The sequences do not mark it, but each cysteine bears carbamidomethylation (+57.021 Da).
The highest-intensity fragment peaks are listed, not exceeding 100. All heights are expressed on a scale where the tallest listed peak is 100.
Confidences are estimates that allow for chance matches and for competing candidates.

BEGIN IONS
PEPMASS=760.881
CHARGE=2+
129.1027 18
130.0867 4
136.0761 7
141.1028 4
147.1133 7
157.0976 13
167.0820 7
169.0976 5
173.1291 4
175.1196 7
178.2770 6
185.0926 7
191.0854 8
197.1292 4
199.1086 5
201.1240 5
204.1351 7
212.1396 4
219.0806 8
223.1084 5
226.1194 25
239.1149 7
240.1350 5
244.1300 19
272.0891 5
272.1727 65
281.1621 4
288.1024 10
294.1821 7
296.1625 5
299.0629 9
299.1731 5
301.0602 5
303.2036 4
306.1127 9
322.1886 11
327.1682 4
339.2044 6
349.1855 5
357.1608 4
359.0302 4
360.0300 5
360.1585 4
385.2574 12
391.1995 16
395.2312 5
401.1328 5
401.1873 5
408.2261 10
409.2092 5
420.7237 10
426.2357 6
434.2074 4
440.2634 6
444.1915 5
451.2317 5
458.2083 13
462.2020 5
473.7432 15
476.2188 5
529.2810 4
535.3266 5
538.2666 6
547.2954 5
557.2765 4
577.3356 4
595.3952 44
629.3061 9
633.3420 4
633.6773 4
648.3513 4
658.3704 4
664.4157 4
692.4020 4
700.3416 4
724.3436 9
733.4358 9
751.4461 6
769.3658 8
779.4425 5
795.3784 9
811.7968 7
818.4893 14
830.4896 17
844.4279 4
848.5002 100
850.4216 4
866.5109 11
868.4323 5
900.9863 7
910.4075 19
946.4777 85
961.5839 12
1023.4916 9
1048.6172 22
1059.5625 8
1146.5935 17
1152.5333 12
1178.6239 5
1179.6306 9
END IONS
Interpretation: GVSMSLPSS[+79.9663]PLLPR (high, 95%)
Calculated mass: 1519.7470 Da; Share of listed intensity explained: 54%; Bond coverage: 9 of 13; Residues whose order the peaks leave open: G1-V2, P7-S9, P10-L11
Explained peaks:
- 129.1027: a2
- 157.0976: b2
- 167.0820: int. PS-H2O
- 173.1291: int. SL-CO
- 175.1196: y1
- 185.0926: int. PS
- 191.0854: int. SM-CO
- 201.1240: int. SL
- 219.0806: int. SM
- 226.1194: b3-H2O
- 244.1300: b3
- 272.1727: y2
- 288.1024: int. SMS-H2O
- 306.1127: int. SMS
- 357.1608: b4-H2O
- 385.2574: y3
- 434.2074: a5
- 444.1915: b5-H2O
- 462.2020: b5
- 473.7432: y8 2+
- 557.2765: b6-H2O
- 595.3952: y5
- 664.4157: y6-H3PO4
- 751.4461: y7-H3PO4
- 848.5002: y8-H3PO4
- 946.4777: y8
- 961.5839: y9-H3PO4
- 1048.6172: y10-H3PO4
- 1059.5625: y9
- 1146.5935: y10

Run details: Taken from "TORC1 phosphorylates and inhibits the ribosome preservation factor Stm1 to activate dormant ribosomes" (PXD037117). Species listed for the study: Saccharomyces cerevisiae and Homo sapiens. Conditions of this sample: extract: phosphopeptides (Fe(III)-IMAC enrichment). MS/MS acquired on Orbitrap Fusion Lumos.